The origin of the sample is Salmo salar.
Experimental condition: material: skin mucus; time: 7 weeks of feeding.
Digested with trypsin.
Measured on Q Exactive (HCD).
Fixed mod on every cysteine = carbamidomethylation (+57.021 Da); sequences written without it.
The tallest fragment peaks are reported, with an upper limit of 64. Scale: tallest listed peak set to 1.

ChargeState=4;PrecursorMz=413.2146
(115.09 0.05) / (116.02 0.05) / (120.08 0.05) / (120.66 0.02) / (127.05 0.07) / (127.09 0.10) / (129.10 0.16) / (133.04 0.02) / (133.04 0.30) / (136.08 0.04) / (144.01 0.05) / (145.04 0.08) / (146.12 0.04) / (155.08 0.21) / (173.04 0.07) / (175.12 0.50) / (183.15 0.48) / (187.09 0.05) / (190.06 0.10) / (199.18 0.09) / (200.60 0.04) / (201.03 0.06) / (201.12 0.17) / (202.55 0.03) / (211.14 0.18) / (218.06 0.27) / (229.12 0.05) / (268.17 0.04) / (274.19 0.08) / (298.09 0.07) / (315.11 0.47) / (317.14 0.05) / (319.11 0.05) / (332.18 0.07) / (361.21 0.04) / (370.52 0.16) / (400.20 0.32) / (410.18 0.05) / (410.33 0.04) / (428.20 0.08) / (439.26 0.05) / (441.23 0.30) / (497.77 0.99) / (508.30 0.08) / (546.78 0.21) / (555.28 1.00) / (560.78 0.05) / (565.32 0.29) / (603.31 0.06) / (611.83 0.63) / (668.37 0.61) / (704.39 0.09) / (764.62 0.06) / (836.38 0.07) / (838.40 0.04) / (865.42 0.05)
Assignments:
175.12 → y1 +R
274.19 → y2 +V
508.30 → y4 +PH
565.32 → y5 +G
361.21 → y6++ +R
441.23 → y7++ +C
497.77 → y8++ +L
332.18 → y8+++
555.28 → y9++ +D
370.52 → y9+++
611.83 → y10++ +I
668.37 → y11++ +L
218.06 → b2 +CG
315.11 → b3 +P
428.20 → b4 +L
704.39 → y6-NH3
546.78 → y9-NH3++
603.31 → y10-NH3++
410.18 → b4-H2O
133.04 → a1
190.06 → a2
400.20 → a4
127.09 → internal GP-CO
155.08 → internal GP
183.15 → internal PL-CO
201.12 → internal ID-CO
211.14 → internal PL
229.12 → internal ID
268.17 → internal GPL
317.14 → internal CR
439.26 → internal PLID
Possible identities: {"CGPLIDLCRGPHVR": "99%"}
Elemental formula: C69H116N24O19S2
Share of listed intensity explained: 85%
Backbone bonds with an ion: 11 of 13
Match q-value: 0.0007
Precursor neutral mass: 1648.829 Da
Stretches of unproven order: C1-G2, P11-H12